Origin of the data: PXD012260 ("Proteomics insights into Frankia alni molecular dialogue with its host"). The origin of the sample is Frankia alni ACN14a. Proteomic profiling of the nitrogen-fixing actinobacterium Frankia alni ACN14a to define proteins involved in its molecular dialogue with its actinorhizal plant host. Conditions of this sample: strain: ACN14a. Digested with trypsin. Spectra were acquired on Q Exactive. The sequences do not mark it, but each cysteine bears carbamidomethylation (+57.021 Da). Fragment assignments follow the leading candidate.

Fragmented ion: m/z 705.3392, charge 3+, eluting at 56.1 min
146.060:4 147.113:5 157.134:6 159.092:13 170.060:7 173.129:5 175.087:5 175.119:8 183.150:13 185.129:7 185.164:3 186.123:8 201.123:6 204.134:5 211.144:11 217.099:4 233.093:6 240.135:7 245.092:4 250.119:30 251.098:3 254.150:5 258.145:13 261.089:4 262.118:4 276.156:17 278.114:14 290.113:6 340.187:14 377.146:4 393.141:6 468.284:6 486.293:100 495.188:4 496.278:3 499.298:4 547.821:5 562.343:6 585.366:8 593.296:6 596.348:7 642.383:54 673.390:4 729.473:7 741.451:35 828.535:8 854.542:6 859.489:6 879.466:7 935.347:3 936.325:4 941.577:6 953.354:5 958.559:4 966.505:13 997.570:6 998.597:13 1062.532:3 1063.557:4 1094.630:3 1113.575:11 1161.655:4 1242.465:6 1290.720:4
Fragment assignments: 147.11 = y1 +K, 276.16 = y2 +E, 486.29 = y4 +PI, 585.37 = y5 +V, 642.38 = y6 +G, 741.45 = y7 +V, 854.54 = y8 +L, 941.58 = y9 +S, 998.60 = y10 +G, 1161.66 = y11 +Y, 278.11 = b2 +NY, 393.14 = b3 +D, 258.15 = y2-H2O, 468.28 = y4-H2O, 261.09 = b2-NH3, 935.35 = b8-H2O, 1242.47 = b11-H2O, 250.12 = a2, 173.13 = int(SL-CO), 183.15 = int(PI-CO), 201.12 = int(SL), 211.14 = int(PI), 254.15 = int(GVP), 340.19 = int(PIE), 159.09 = W immonium
Proposed peptide: NYDGSWTEYGSLVGVPIEK - 0.99
Modifications: none
Molecular formula: C96H140N22O32
Precursor error: -2.2 ppm
Share of listed intensity explained: 65%
Organism: Frankia alni
Measured neutral mass: 2112.996 Da